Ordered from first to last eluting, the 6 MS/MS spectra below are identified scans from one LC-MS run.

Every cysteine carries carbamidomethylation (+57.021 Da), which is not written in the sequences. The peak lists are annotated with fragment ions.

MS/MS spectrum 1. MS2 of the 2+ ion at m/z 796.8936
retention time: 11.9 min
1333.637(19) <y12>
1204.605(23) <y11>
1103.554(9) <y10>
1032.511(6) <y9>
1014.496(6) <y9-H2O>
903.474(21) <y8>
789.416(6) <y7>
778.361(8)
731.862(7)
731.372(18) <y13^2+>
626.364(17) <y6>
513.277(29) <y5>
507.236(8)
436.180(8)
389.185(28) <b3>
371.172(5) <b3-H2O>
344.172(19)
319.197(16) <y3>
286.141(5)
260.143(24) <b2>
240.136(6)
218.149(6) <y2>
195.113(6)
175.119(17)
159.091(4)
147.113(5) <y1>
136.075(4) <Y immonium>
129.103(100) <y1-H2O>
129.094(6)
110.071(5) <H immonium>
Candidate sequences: {"MKETAENYLGHTAK": 0.99}

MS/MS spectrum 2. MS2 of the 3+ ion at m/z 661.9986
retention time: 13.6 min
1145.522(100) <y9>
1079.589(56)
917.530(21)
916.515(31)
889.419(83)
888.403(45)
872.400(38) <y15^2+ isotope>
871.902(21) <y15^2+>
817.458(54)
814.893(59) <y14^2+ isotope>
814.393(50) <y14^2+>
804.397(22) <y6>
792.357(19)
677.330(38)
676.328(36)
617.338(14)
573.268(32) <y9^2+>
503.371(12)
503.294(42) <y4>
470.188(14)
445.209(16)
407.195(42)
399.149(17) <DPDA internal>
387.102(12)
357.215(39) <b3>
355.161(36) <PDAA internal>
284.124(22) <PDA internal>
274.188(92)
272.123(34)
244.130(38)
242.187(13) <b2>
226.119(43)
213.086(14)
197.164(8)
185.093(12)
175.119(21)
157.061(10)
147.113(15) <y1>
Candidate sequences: {"IKDPDAAKPEDWDERAK": 0.90}

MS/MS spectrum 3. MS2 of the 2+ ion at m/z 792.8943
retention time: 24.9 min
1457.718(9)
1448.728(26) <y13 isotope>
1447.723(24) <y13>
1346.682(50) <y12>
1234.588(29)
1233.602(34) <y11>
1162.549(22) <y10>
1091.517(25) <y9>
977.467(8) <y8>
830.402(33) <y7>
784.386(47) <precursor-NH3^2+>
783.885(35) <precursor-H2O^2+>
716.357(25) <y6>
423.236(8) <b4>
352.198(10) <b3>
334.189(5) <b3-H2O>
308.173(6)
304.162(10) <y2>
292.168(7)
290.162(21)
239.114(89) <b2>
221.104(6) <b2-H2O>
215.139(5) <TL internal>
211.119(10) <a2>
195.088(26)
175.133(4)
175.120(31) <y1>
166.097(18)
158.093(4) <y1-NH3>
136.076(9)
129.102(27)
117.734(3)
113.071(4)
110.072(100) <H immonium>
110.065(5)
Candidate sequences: {"HTLAANFNPVSEER": 0.99}

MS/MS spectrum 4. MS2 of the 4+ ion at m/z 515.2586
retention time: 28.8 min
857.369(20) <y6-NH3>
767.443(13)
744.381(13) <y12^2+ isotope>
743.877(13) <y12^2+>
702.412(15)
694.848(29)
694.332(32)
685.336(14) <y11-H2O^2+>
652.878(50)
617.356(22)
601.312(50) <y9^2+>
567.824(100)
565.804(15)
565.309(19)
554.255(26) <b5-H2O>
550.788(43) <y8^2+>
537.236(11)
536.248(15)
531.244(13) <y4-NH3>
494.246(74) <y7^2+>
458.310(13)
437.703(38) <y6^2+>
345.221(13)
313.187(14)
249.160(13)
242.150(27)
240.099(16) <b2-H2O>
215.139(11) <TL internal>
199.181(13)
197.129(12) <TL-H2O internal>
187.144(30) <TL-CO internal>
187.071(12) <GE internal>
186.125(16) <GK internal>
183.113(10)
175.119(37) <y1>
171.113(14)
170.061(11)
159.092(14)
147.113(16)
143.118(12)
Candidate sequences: {"EQGKEVGETLLYYGCRR": 0.90}
Probably co-isolated: AAVAVPNRPPDAVLR, charge 3, m/z 515.97; its peaks: 242.15 = b3, 313.19 = b4, 458.31 = y4, 767.44 = y7

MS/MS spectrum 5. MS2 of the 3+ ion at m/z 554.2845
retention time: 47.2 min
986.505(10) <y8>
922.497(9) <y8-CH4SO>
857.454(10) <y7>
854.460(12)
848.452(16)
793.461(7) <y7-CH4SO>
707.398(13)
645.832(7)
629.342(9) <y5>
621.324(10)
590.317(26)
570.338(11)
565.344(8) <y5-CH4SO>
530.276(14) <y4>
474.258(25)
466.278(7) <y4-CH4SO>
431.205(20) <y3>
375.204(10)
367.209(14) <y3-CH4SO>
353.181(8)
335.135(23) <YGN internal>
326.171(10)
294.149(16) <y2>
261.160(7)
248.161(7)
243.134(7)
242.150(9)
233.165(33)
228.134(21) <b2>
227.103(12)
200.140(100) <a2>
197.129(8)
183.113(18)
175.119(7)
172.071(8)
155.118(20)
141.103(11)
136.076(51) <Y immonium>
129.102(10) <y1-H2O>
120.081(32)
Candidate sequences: {"NIYGNIEDLVVHM[Oxidation]K": 0.99}

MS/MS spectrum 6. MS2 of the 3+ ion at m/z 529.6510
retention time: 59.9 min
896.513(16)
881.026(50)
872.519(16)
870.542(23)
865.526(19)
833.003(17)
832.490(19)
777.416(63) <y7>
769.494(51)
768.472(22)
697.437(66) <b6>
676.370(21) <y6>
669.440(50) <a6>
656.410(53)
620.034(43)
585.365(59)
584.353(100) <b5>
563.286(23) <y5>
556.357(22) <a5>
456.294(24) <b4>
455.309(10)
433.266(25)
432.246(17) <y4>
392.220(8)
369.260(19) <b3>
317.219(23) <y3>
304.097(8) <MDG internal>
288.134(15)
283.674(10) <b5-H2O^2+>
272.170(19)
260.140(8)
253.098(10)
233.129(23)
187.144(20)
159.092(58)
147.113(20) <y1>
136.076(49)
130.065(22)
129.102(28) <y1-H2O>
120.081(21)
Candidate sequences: {"RIVSQLLTLMDGLK": 0.99}

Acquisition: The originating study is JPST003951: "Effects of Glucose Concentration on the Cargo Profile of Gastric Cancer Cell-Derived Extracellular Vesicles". Sampled organism(s): Mus musculus. The sample: strain: GAN-KP gastric cancer cells; material: extracellular vesicles from conditioned medium. Protease: trypsin. Data acquired on Q Exactive.